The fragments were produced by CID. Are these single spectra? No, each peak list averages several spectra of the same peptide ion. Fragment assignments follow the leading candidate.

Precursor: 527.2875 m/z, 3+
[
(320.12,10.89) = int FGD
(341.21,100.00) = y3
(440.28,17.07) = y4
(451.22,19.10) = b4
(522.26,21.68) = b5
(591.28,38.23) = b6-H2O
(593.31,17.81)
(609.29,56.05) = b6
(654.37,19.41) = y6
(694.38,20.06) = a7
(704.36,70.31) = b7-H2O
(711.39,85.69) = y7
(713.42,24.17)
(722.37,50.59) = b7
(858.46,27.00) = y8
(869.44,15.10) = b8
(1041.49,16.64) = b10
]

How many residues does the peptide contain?
15 residues in total.

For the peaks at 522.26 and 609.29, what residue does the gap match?
For a gap of 87.03, the match is serine (S), with residue mass 87.03.

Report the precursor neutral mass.
A neutral mass of 1578.841 Da follows from (m/z − 1.00728) × 3.

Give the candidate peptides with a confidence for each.
LAHEASLFGDVVPPK
Confidence: confident, 99%
Next best: none close

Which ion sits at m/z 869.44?
m/z 869.44 is b8: the first 8 residues (LAHEASLF), charge 1+.

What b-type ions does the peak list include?
b4, b5, b6, b7, b8 and b10.

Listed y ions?
y3, y4, y6, y7 and y8.

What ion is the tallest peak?
Peak m/z 341.21 -> y3: the last 3 residues (PPK), charge 1+.